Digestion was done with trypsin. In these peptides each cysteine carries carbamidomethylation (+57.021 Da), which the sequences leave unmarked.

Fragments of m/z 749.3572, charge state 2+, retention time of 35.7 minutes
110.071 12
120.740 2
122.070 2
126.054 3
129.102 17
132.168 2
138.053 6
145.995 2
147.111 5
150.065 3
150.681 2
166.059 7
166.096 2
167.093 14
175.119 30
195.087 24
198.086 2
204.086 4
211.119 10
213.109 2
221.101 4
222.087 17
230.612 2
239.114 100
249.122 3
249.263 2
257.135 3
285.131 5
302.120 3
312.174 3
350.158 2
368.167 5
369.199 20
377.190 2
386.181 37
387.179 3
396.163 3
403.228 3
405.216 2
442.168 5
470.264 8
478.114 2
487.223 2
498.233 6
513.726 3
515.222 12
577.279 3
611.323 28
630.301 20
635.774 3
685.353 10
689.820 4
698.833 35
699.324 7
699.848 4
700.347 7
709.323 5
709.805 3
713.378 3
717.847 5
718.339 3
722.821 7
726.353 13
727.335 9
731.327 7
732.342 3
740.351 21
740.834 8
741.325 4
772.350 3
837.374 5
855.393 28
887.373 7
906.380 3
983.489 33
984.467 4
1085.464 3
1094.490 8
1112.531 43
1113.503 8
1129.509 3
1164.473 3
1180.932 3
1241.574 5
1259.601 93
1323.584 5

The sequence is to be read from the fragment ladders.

Precursor at m/z 749.3572 and 2+, hence neutral mass 1496.700 Da.

y ladder, read from the C-terminal end, beginning with water plus a proton (19.018):
y1 175.119: +156.101 = R
y2 312.174: +137.055 = H
y3 369.199: +57.025 = G
y4 498.233: +129.034 = E
y5 611.323: +113.090 = L/I
y6 726.353: +115.030 = D
y7 855.393: +129.040 = E
y8 983.489: +128.096 = K
y9 1112.531: +129.042 = E
y10 1259.601: +147.070 = F
MH+ exceeds the last y ion by 238.11, corresponding to tentatively H + T, order unknown

b ions in order from the N-terminus, measured from a proton (1.007):
b2 239.114: +238.107 = tentatively H + T, order unknown
b3 386.181: +147.067 = F
b4 515.222: +129.041 = E
b6 772.350: +257.128 = tentatively A + W, or E + K, order unknown
b7 887.373: +115.023 = D
b9 1129.509: +242.136 = tentatively E + L/I, or K + N, order unknown
b11 1323.584: +194.075 = tentatively G + H, order unknown
Difference between MH+ less water and the last b ion: 156.11 = R

What the steps support is (238.107 Da)FEKEDLEGHR; they leave the rest open. Each L may be isoleucine.

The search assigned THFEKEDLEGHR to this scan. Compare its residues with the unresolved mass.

The gap of 238.107 is TH, calculated 238.107.
The whole peptide comes to 1496.701 Da, against 1496.700 measured.

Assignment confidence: 99%
What each peak is: imm. H (110.071) | GH-CO internal (167.093) | y1 (175.119) | GH internal (195.087) | a2 (211.119) | b2-H2O (221.101) | b2 (239.114) | HF internal (285.131) | y2 (312.174) | b3-H2O (368.167) | y3 (369.199) | b3 (386.181) | y4 (498.233) | b4 (515.222) | y5 (611.323) | y10²⁺ (630.301) | y11-H2O²⁺ (689.820) | y11²⁺ (698.833) | y6-NH3 (709.323) | y6 (726.353) | precursor-H2O²⁺ (740.351) | precursor-NH3²⁺ (740.834) | b6 (772.350) | y7-H2O (837.374) | y7 (855.393) | b7 (887.373) | y8 (983.489) | y9 (1112.531) | b9 (1129.509) | y10-H2O (1241.574) | y10 (1259.601) | b11 (1323.584)